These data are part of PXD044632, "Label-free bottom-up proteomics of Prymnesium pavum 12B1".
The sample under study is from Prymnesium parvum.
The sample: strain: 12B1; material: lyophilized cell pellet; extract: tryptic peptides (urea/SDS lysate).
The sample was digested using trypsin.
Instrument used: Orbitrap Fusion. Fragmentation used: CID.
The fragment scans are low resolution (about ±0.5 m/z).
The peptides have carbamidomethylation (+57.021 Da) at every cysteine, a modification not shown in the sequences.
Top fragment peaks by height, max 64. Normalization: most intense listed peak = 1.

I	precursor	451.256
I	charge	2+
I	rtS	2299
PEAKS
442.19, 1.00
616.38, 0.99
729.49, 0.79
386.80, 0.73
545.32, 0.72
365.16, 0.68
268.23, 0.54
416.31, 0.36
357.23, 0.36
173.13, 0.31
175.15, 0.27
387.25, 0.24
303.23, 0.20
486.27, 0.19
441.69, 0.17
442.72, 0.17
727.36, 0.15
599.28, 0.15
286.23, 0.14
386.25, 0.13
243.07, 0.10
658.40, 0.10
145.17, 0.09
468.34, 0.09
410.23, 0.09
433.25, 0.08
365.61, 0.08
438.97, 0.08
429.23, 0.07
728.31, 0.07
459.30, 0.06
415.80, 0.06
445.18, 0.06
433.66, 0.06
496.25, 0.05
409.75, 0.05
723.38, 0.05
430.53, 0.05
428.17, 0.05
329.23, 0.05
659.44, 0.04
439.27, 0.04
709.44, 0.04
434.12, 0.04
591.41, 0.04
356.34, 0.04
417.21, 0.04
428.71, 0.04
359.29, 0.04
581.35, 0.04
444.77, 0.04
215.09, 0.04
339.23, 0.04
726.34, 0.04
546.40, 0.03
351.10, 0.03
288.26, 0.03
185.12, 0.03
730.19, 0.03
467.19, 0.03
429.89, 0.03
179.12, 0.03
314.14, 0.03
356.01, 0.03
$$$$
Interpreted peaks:
175.15,y1
303.23,y2
416.31,y3
545.32,y4
616.38,y5
729.49,y6
365.16,y6++
415.80,y7++
173.13,b2
286.23,b3
357.23,b4
486.27,b5
599.28,b6
727.36,b7
268.23,b3-H2O
339.23,b4-H2O
468.34,b5-H2O
581.35,b6-H2O
709.44,b7-H2O
145.17,a2
329.23,a4
442.19,parent-H2O++
417.21,y3 13C
546.40,y4 13C
728.31,b7 13C
Likeliest peptide: ATLAEIQR
Chance of being right: 0.50
Other possibilities: ATIAELQR, 0.50